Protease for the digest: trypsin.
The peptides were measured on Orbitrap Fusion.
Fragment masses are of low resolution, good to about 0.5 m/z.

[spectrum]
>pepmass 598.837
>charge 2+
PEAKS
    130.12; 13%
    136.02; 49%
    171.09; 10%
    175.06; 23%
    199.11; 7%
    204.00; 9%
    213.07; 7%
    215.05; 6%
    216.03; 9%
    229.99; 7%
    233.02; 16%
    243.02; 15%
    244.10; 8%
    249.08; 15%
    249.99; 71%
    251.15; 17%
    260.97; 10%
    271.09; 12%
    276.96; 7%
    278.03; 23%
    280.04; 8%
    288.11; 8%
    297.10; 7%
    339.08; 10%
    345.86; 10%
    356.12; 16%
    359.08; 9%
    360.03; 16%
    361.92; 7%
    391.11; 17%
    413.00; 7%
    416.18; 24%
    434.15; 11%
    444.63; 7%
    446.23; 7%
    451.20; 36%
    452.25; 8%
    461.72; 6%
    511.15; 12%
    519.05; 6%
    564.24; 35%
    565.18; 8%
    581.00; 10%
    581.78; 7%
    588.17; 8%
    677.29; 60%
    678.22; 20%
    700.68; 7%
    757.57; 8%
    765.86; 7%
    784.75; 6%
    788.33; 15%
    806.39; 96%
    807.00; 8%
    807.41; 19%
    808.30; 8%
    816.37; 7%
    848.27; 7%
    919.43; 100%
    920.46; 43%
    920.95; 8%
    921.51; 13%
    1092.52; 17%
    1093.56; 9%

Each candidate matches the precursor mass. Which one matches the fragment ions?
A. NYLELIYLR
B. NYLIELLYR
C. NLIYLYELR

NYLELIYLR, candidate A.

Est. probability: 0.99
Marked peaks: y1 at 175.06, y2 at 288.11, y3 at 451.20, y4 at 564.24, y5 at 677.29, y5 2+ at 339.08, y6 at 806.39, y7 at 919.43, b2 at 278.03, b3 at 391.11, y2-NH3 at 271.09, y3-NH3 at 434.15, b2-NH3 at 260.97, a2 at 249.99, imm. Y at 136.02, y3 isotope at 452.25, y4 isotope at 565.18, y5 isotope at 678.22, y7 isotope at 920.46